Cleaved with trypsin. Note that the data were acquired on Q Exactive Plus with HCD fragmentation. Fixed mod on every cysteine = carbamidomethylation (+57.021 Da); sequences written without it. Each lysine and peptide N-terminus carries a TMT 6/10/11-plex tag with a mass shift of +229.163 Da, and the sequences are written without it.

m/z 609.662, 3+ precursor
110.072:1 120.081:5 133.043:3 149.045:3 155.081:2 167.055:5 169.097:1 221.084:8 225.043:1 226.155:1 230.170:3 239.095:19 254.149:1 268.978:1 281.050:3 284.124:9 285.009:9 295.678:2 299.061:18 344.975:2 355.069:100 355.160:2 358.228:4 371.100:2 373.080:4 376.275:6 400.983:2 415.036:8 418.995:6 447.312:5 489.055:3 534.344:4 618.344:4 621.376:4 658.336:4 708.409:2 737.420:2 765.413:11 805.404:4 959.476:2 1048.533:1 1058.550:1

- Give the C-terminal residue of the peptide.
  The residue is lysine (K).

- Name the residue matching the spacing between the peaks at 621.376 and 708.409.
  Observed difference: 87.033. Matching residue: serine (S). Residue mass: 87.032.

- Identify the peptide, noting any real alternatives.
  QPYFPADASSSAK - high, 99%

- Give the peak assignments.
  imm(F) at 120.081 | tag ion at 230.170 | b1 at 358.228 | y1 at 376.275 | y2 at 447.312 | y3 at 534.344 | b3 at 618.344 | y4 at 621.376 | y5 at 708.409 | a4 at 737.420 | b4 at 765.413 | b7 at 1048.533

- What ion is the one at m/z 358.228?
  At m/z 358.228: b1, corresponding to the first residue (Q), charge 1+.

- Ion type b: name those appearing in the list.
  b1, b3, b4 and b7.